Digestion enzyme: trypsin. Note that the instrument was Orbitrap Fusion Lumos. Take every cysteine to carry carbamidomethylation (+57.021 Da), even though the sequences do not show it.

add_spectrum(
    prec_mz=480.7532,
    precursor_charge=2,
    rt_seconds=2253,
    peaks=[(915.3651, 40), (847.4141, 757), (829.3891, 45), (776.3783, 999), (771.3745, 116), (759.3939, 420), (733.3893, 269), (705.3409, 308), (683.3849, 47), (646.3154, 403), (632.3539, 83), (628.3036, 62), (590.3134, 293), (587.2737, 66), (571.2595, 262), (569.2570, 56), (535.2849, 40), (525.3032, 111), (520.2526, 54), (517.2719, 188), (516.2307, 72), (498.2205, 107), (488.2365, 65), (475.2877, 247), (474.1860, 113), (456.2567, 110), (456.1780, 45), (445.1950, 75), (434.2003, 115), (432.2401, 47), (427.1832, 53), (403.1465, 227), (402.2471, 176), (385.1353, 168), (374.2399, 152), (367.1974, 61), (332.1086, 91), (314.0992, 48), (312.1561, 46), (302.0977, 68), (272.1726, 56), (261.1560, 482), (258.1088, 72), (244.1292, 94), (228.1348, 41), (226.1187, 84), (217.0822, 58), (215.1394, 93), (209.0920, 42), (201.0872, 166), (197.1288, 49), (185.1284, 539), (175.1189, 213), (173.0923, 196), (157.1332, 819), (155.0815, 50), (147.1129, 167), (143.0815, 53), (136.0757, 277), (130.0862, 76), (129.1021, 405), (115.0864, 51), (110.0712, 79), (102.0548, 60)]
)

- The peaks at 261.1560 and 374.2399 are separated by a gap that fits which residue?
  The two peaks differ by 113.0839; this matches leucine or isoleucine (L/I), residue mass 113.0841.

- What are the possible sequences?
  LAADDTLNK
Confidence: 99%

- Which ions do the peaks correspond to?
  y1 +K 147.1129, y2 +N 261.1560, y3 +L 374.2399, y4 +T 475.2877, y5 +D 590.3134, y6 +D 705.3409, y7 +A 776.3783, y8 +A 847.4141, b2 +LA 185.1284, y1-H2O 129.1021, y1-NH3 130.0862, y2-NH3 244.1292, b6-H2O 569.2570, a2 157.1332, int(AA-CO) 115.0864, int(AA) 143.0815, int(TL-H2O) 197.1288, int(TL) 215.1394, int(DT) 217.0822, int(LN) 228.1348, int(AAD) 258.1088, int(ADD) 302.0977, int(DDT-H2O) 314.0992, int(DDT) 332.1086, int(ADDT) 403.1465, int(DDTL) 445.1950

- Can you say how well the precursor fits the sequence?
  The expected m/z is 480.7535, making the error -0.5 ppm.